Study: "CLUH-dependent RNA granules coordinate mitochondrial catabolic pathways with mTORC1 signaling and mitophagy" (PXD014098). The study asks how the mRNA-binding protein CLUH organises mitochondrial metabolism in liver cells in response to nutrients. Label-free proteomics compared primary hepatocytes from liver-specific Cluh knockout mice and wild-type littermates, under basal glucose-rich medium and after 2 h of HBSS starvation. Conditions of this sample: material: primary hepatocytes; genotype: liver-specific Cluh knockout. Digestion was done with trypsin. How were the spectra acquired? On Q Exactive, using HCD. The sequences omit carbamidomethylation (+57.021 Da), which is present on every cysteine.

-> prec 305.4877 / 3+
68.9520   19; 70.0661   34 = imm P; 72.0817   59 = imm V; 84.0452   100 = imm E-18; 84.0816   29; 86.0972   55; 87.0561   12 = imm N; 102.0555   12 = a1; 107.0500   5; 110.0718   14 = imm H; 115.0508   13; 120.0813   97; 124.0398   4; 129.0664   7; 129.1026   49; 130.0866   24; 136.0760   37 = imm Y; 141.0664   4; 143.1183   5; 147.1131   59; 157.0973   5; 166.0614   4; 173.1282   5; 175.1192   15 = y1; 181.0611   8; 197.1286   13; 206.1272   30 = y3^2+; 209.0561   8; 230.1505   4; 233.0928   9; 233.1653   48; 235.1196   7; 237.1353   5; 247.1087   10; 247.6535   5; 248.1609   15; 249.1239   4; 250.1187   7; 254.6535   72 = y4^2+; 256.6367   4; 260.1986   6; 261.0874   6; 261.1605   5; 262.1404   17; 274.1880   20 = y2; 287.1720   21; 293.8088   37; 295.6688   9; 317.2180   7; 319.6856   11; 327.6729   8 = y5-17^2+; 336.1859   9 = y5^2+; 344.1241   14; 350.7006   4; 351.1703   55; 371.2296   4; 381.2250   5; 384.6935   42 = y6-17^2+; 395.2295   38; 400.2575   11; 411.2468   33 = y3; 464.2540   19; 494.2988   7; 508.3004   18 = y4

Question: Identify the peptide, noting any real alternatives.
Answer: ENYPHVR (high)

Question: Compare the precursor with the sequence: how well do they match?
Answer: The error is +0.7 ppm relative to the theoretical m/z of 305.4875.

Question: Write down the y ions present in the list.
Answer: y1, y2, y3, y4 and y5.

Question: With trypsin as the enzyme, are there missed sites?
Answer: Missed cleavages: none.